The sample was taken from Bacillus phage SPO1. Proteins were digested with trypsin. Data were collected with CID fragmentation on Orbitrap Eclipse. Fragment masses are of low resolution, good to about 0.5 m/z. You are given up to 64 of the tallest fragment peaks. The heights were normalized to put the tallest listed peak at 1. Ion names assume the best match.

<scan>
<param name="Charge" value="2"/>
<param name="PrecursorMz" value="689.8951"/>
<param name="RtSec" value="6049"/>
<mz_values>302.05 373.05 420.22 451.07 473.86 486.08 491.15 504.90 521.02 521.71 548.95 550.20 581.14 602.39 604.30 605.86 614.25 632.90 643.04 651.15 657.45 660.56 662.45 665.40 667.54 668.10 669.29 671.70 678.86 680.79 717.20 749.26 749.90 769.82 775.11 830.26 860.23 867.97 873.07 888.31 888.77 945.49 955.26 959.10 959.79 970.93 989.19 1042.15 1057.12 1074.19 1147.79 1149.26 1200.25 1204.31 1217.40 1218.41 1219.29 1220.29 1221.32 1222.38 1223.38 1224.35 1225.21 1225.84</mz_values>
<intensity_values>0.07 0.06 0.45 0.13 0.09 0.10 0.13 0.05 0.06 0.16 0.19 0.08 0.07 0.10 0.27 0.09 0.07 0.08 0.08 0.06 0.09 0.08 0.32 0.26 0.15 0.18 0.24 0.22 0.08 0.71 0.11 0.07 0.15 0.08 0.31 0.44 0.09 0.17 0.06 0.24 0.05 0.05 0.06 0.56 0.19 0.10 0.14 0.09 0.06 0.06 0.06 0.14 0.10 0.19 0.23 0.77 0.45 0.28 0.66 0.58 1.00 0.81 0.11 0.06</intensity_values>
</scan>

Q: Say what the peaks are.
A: 491.15 y(5) | 604.30 y(6) +L | 717.20 y(7) +L | 830.26 y(8) +L | 959.10 y(9) +E | 420.22 b(1) +[TMTpro]-D | 548.95 b(2) +E | 662.45 b(3) +L | 775.11 b(4) +L | 888.31 b(5) +L | 989.19 b(6) +T | 1204.31 b(9) +AGS | 302.05 y(3)-NH3 | 373.05 y(4)-NH3 | 521.02 a(2) | 680.79 p-H2O++

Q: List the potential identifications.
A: {"[TMTpro]-DELLLTAGSR": 0.99}

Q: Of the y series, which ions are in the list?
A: y5, y6, y7, y8 and y9.

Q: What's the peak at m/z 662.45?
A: The signal at m/z 662.45 is annotated b(3): the first 3 residues (DEL), charge 1+.

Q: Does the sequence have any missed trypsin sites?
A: Missed cleavages: none.